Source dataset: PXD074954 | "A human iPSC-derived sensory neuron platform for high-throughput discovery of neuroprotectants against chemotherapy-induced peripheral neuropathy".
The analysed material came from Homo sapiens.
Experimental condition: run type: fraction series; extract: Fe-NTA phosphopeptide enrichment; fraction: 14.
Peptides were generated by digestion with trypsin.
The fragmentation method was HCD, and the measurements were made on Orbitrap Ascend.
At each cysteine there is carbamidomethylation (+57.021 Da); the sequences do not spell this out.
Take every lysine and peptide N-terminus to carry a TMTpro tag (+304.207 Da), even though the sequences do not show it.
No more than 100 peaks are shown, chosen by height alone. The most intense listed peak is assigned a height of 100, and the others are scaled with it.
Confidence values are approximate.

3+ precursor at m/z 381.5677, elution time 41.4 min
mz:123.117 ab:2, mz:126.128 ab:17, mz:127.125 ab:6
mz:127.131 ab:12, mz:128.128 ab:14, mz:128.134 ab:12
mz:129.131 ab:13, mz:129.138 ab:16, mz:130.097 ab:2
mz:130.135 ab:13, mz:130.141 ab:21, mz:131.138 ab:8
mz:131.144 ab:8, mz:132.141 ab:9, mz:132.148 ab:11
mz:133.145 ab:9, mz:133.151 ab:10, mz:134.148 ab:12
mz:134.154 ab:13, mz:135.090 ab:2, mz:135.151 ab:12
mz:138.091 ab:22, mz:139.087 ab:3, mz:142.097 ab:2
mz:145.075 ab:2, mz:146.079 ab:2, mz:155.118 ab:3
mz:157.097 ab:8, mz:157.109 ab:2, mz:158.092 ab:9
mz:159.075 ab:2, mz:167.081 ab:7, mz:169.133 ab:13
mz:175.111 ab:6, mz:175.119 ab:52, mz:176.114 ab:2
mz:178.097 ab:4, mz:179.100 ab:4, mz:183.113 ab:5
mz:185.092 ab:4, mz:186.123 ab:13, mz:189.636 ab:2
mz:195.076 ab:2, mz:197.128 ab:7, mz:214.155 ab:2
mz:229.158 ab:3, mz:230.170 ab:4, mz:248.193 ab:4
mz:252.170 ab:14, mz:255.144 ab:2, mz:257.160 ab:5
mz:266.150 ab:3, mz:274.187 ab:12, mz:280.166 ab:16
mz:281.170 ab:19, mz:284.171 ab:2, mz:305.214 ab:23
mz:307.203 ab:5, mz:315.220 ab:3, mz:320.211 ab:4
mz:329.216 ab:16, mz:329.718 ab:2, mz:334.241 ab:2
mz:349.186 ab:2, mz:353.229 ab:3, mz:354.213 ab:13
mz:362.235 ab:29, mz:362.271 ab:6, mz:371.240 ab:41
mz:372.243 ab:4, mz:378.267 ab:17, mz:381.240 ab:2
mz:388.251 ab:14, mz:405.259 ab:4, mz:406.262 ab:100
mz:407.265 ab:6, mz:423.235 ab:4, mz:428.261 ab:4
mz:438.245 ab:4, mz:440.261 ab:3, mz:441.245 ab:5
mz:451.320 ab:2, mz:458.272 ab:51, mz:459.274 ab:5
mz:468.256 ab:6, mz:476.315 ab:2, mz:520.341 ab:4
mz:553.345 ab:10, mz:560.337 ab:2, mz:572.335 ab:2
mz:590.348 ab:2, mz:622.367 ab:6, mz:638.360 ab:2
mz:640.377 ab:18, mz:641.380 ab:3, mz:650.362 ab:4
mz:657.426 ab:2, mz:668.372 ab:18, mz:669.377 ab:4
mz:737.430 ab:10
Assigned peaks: 175.119 y1, 274.187 y2, 371.240 y3, 186.123 y3^2+, 458.272 y4, 640.377 y6, 737.430 y7, 406.262 b1, 572.335 b3, 157.109 y1-18, 158.092 y1-17, 257.160 y2-17, 353.229 y3-18, 354.213 y3-17, 440.261 y4-18, 441.245 y4-17, 553.345 y5-18, 622.367 y6-18, 378.267 a1, 139.087 internal PS[-18.0106]-28, 155.118 internal S[-18.0106]I-28, 157.097 internal SP-28, 167.081 internal PS[-18.0106], 169.133 internal PV-28, 183.113 internal S[-18.0106]I, 185.092 internal SP, 197.128 internal PV, 280.166 internal PS[-18.0106]I, 305.214 tag ion, 126.128 tag reporter, 127.125 tag reporter, 127.131 tag reporter, 128.128 tag reporter, 128.134 tag reporter, 129.131 tag reporter, 129.138 tag reporter, 130.135 tag reporter, 130.141 tag reporter, 131.138 tag reporter, 131.144 tag reporter, 132.141 tag reporter, 132.148 tag reporter, 133.145 tag reporter, 133.151 tag reporter, 134.148 tag reporter, 134.154 tag reporter, 135.151 tag reporter, 372.243 y3 isotope, 407.265 b1 isotope, 459.274 y4 isotope, 641.380 y6 isotope
Assignment: TPS[-18.0106]ISPVR [35%] or TPSIS[-18.0106]PVR [5%]
The doubt is over which residue is modified.